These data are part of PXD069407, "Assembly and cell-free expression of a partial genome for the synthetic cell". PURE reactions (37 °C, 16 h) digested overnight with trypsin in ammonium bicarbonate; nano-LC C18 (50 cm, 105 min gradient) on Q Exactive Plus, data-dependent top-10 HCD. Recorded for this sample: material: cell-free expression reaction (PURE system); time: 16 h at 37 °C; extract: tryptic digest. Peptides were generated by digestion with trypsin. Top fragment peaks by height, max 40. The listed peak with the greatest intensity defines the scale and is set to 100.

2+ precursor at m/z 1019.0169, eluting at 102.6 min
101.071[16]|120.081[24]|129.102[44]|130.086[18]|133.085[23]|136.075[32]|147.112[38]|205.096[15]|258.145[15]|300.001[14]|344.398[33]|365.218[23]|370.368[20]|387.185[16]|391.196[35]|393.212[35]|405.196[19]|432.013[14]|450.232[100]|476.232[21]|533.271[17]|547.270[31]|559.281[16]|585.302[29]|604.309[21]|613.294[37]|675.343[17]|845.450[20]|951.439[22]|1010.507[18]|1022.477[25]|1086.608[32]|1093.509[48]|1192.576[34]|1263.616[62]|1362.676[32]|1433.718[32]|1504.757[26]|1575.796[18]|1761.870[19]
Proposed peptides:
- FGVSAAAAVAVAAGPVEAAEEK + a sodium ion in place of a proton (+21.982 Da) (site open) - very likely, 90%
Neutral mass: 2036.019 Da
What each peak is:
147.112  y1 +K
405.196  y3 +EE
476.232  y4 +A
547.270  y5 +A
951.439  y9
1022.477  y10 +A
1093.509  y11 +A
1192.576  y12 +V
1263.616  y13 +A
1362.676  y14 +V
1433.718  y15 +A
1504.757  y16 +A
1575.796  y17 +A
205.096  b2 +FG
391.196  b4 +VS
533.271  b6 +AA
604.309  b7 +A
675.343  b8 +A
845.450  b10 +VA
1761.870  b20
129.102  y1-H2O
130.086  y1-NH3
258.145  y2-H2O
387.185  y3-H2O
1010.507  precursor-NH3^2+
120.081  imm. F